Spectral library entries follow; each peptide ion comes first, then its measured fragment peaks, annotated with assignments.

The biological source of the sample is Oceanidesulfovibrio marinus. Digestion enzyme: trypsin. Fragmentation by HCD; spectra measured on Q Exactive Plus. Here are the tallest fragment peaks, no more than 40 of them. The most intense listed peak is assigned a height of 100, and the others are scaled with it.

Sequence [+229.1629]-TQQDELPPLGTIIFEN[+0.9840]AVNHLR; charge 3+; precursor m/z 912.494
120.081	6 = immonium F
136.076	4
159.091	4
175.119	6 = y1
280.202	4
308.196	16 = internal-LPP
327.129	4
355.208	4 = y6++
365.217	12 = internal-PPLG
376.275	4
416.205	4
438.271	4
448.255	32
466.265	14 = internal-PPLGT
472.747	6
521.274	8
539.303	5 = y4
550.778	4 = y9++
561.338	5
569.801	4
638.374	5 = y5
647.281	4
692.438	4
702.361	9 = b4
706.395	4
709.410	27 = y6
824.437	20 = y7
831.405	32 = b5
887.987	5
896.491	19 = y16++
916.493	7 = a6
926.479	5 = b6-H2O
944.488	100 = b6
953.479	15 = y8
1100.548	26 = y9
1213.631	21 = y10
1251.677	4 = b9
1326.722	4 = y11
1391.738	4 = b11-H2O
1484.789	4 = y13
Conf.: 0.99